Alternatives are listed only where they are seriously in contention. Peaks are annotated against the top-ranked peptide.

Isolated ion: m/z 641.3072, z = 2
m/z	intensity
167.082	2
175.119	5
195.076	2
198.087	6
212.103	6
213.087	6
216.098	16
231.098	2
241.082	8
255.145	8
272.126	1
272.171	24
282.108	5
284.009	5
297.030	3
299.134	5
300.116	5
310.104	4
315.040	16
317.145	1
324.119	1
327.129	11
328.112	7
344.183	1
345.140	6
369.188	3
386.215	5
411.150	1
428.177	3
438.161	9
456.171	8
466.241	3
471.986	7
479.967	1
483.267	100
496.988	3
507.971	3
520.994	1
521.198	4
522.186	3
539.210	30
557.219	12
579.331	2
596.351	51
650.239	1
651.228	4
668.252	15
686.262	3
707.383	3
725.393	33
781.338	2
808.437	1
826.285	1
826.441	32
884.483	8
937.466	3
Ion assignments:
175.119: y1
198.087: internal-SQ-H2O
212.103: internal-PN
213.087: a2
216.098: internal-SQ
231.098: internal-TE
241.082: b2
255.145: y2-NH3
272.171: y2
299.134: internal-SQT-H2O
300.116: a3
310.104: b3-H2O
317.145: internal-SQT
327.129: internal-ESQ-H2O
328.112: b3
344.183: internal-TEL
345.140: internal-ESQ
369.188: y3-NH3
386.215: y3
428.177: a4
438.161: b4-H2O
456.171: b4
466.241: y4-NH3
483.267: y4
539.210: b5-H2O
557.219: b5
596.351: y5
668.252: b6-H2O
686.262: b6
707.383: y6-H2O
725.393: y6
781.338: b7-H2O
808.437: y7-H2O
826.441: y7
937.466: y8-NH3
Best hit: (pyro)-QESQTELPNPR (confident, 99%)
PTMs: cyclisation to pyroglutamate on the N-terminus
Calculated mass: 1280.5997 Da
Precursor error: +0.1 ppm
Share of listed intensity explained: 85%
Protein's organism: Homo sapiens
Neutral mass: 1280.600 Da
Order not fixed by the main ion series: Q1-E2

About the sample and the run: Sample origin: Homo sapiens. The technique used to fragment the peptides was HCD.